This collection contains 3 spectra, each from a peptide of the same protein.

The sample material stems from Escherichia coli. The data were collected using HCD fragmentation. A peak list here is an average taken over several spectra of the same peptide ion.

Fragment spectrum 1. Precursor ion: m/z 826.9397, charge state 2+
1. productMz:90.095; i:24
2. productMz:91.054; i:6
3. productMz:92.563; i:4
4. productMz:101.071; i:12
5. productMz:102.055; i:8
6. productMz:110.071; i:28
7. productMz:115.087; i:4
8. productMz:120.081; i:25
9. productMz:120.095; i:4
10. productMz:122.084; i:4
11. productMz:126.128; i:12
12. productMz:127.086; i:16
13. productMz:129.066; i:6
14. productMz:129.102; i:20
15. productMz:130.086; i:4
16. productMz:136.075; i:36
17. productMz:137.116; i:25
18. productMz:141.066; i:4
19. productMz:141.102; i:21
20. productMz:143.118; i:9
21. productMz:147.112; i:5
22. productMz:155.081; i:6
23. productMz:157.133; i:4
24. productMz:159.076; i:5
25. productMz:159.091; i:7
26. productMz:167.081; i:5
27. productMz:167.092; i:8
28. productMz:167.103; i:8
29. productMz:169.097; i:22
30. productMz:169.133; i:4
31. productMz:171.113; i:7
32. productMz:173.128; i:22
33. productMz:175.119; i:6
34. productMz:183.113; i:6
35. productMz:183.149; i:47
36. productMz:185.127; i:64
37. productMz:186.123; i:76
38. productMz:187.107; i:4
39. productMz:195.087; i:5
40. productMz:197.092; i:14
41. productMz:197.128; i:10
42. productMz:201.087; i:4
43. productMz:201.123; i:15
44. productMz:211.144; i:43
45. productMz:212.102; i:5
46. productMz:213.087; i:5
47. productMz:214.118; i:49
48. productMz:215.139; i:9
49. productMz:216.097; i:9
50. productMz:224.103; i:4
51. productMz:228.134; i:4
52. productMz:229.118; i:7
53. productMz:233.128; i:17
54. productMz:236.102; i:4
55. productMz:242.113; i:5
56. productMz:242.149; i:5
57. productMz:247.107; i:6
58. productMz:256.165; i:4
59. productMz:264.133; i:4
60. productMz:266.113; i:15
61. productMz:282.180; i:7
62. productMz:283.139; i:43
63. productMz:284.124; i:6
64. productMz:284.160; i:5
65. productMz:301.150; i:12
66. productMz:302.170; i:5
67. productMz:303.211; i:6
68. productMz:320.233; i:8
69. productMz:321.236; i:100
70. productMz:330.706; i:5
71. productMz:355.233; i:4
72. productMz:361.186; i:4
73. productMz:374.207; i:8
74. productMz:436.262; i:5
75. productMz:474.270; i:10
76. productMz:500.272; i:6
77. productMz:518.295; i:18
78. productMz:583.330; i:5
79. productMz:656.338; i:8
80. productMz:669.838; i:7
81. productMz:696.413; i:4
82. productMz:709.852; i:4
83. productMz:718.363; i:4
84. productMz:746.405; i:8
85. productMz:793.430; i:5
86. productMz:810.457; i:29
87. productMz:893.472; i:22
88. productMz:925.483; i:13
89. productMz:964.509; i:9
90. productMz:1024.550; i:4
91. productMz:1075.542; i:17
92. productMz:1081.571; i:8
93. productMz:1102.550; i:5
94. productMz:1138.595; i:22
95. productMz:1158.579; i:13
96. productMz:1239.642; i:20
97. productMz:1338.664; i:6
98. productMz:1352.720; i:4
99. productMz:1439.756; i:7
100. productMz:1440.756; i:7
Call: NVSLTGGVDNLFDK(+8)R(+10) (confidence 0.99)
Ion assignments: [(120.081, "imm. F"), (185.127, "y1"), (186.123, "a2"), (197.092, "b2-NH3"), (214.118, "b2"), (216.097, "internal-TGG"), (283.139, "b3-H2O"), (284.124, "b3-NH3"), (284.160, "internal-SLT-H2O"), (301.150, "b3"), (302.170, "internal-SLT"), (321.236, "y2"), (436.262, "y3"), (583.330, "y4"), (696.413, "y5"), (793.430, "y6-NH3"), (810.457, "y6"), (925.483, "y7"), (1024.550, "y8"), (1081.571, "y9"), (1138.595, "y10"), (1239.642, "y11"), (1352.720, "y12"), (1439.756, "y13"), (1440.756, "y13 13C")]

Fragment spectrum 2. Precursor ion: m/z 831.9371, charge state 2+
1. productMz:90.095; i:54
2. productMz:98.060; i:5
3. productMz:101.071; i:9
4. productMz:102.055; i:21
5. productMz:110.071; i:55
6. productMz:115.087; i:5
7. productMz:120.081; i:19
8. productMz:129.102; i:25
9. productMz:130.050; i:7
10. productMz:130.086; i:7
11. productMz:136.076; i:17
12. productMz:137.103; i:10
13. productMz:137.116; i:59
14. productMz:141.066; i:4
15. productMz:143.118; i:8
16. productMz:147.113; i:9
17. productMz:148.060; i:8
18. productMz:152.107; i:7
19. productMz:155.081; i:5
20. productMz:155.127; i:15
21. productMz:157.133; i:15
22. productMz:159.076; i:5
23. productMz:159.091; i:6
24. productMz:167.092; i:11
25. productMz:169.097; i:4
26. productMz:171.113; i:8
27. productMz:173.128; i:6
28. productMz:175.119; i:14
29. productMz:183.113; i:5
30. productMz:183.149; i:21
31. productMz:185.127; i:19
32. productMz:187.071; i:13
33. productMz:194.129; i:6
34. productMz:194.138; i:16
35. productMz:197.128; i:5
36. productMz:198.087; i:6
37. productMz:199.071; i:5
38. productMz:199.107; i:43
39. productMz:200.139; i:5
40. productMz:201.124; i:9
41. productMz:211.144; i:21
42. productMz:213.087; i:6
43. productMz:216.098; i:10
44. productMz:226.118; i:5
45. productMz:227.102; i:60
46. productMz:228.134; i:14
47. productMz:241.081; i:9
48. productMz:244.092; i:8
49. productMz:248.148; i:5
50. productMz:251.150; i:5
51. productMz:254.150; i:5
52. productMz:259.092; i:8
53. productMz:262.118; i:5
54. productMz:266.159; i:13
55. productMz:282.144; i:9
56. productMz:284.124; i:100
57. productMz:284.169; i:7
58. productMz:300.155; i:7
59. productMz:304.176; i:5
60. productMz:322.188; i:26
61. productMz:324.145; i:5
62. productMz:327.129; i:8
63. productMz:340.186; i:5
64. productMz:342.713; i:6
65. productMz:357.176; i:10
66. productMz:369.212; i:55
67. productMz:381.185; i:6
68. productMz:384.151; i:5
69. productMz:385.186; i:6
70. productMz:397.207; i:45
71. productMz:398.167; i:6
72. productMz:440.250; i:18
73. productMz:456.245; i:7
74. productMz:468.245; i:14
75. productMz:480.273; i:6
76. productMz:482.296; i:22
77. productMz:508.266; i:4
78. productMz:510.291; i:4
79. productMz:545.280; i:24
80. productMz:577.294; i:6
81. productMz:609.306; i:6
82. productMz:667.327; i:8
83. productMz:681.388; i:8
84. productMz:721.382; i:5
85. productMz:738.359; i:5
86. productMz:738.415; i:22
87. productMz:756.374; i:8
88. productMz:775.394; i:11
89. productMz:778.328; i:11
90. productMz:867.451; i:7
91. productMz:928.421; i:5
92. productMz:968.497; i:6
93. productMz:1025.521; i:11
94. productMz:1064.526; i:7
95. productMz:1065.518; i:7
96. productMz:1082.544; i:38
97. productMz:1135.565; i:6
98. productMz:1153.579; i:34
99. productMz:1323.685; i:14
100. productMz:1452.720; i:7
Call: IPEGLAGGTEGK(+8)FNEK(+8) (confidence 0.99)
Ion assignments: [(102.055, "imm. E"), (120.081, "imm. F"), (137.116, "y1-H2O"), (155.127, "y1"), (183.149, "a2"), (198.087, "internal-GGT-H2O"), (211.144, "b2"), (216.098, "internal-GGT"), (266.159, "y2-H2O"), (282.144, "internal-EGL-H2O"), (284.124, "internal-PEG"), (284.169, "y2"), (300.155, "internal-EGL"), (340.186, "b3"), (369.212, "a4"), (381.185, "y3-NH3"), (397.207, "b4"), (468.245, "internal-PEGLA"), (482.296, "a5"), (510.291, "b5"), (545.280, "y4"), (577.294, "y11^2"), (681.388, "y5"), (721.382, "y6-NH3"), (738.415, "y6"), (775.394, "y15^2"), (867.451, "y7"), (968.497, "y8"), (1025.521, "y9"), (1064.526, "y10-H2O"), (1065.518, "y10-NH3"), (1082.544, "y10"), (1135.565, "y11-H2O"), (1153.579, "y11"), (1323.685, "y13"), (1452.720, "y14")]

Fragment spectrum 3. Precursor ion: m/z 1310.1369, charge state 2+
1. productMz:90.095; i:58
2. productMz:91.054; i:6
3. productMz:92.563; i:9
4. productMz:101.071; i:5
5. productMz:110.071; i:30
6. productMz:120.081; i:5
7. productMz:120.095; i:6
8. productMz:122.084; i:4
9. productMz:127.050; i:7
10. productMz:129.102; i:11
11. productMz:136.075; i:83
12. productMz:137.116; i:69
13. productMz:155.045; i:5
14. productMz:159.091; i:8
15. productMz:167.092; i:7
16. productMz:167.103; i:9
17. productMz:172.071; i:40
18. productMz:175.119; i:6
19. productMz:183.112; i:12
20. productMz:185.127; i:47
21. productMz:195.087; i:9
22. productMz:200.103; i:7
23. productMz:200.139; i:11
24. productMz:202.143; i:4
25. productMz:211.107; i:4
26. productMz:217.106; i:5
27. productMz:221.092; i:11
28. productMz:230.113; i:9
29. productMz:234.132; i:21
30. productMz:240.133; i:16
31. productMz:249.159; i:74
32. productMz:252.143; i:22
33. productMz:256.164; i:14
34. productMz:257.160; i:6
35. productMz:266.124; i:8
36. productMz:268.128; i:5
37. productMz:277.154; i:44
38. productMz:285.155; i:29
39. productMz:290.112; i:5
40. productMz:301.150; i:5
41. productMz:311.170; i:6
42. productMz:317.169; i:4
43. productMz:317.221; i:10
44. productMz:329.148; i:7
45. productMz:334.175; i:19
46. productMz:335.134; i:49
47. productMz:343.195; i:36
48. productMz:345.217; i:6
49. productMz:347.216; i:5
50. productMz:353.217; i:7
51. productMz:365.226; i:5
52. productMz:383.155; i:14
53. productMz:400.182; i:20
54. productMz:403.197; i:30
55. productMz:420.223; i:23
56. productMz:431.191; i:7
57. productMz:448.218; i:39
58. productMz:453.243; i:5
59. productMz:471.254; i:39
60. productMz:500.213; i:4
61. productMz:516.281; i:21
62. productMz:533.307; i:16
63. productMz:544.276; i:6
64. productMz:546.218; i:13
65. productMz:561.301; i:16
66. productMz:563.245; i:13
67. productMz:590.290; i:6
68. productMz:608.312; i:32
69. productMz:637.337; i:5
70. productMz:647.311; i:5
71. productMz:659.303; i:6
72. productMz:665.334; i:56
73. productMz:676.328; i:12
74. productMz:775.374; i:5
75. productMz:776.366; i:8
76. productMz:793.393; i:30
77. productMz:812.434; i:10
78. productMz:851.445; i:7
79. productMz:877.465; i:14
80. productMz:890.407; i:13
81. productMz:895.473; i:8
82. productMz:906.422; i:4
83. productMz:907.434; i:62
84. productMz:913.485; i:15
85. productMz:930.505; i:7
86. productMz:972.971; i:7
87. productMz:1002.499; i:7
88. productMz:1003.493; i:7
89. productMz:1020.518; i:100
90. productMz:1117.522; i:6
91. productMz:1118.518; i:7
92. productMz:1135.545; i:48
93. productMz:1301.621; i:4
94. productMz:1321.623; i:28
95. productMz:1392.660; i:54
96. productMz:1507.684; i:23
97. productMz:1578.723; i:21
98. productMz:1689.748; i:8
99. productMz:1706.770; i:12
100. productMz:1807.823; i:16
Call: LYGNLDK(+8)TQADAWDINQGHQSAR(+10) (confidence 0.99)
Ion assignments: [(101.071, "imm. Q"), (110.071, "imm. H"), (136.075, "imm. Y"), (159.091, "imm. W"), (167.092, "internal-GH-CO"), (172.071, "internal-GN"), (185.127, "y1"), (195.087, "internal-GH"), (200.103, "internal-QA"), (221.092, "internal-YG"), (230.113, "internal-TQ"), (249.159, "a2"), (252.143, "internal-DK(+8)"), (256.164, "y2"), (266.124, "internal-HQ"), (277.154, "b2"), (285.155, "internal-GNL"), (301.150, "internal-TQA"), (334.175, "b3"), (335.134, "internal-YGN"), (343.195, "y3"), (365.226, "internal-LDK(+8)"), (400.182, "internal-GNLD"), (420.223, "a4"), (431.191, "b4-NH3"), (448.218, "b4"), (453.243, "y4-H2O"), (471.254, "y4"), (533.307, "a5"), (544.276, "b5-NH3"), (561.301, "b5"), (608.312, "y5"), (659.303, "b6-NH3"), (665.334, "y6"), (676.328, "b6"), (775.374, "y7-H2O"), (776.366, "y7-NH3"), (793.393, "y7"), (812.434, "b7"), (890.407, "y8-NH3"), (895.473, "b8-H2O"), (907.434, "y8"), (913.485, "b8"), (1002.499, "y9-H2O"), (1003.493, "y9-NH3"), (1020.518, "y9"), (1118.518, "y10-NH3"), (1135.545, "y10"), (1301.621, "precursor-NH3^2"), (1321.623, "y11"), (1392.660, "y12"), (1507.684, "y13"), (1578.723, "y14"), (1689.748, "y15-NH3"), (1706.770, "y15"), (1807.823, "y16")]

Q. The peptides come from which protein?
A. Ferrienterobactin receptor (fepA, P05825).

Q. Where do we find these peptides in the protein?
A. LYGNLDKTQADAWDINQGHQSAR (213-235), IPEGLAGGTEGKFNEK (339-354), NVSLTGGVDNLFDKR (690-704).

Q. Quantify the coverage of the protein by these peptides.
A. The covered part amounts to 54 of 746 residues (7%).